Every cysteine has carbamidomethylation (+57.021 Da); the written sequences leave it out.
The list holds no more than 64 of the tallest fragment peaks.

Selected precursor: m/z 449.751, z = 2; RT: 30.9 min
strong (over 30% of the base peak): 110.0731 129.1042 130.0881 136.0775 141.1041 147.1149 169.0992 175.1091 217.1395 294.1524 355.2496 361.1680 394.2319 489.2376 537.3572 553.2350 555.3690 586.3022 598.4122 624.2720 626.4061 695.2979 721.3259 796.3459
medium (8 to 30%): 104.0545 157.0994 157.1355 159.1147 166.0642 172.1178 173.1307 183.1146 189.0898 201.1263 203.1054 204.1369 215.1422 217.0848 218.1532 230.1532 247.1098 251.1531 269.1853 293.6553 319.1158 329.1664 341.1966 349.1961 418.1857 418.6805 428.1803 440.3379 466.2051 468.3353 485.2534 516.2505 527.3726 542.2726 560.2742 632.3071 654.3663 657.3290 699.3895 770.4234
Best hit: MIELAHGK
Posterior probability: 95%
Modified residues: none
Elemental formula: C39H67N11O11S
Theoretical neutral mass: 897.4742 Da
Intensity explained: 16%
Cleavages seen: 4 of 7
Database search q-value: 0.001
Residues whose order the peaks leave open: M1-I2, E3-A5
Peak annotations: {"imm M": 104.0545, "imm H": 110.0731, "y1-NH3": 130.0881, "y1": 147.1149, "y2": 204.1369, "a2": 217.1395, "y3": 341.1966, "y6": 654.3663}

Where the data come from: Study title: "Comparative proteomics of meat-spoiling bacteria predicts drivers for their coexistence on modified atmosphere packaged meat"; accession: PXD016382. Conditions of this sample: material: bacterial cells; medium: meat simulation medium; time: exponential growth phase. The digesting enzyme was trypsin. The measurements used Q Exactive HF-X as the mass spectrometer and HCD for fragmentation.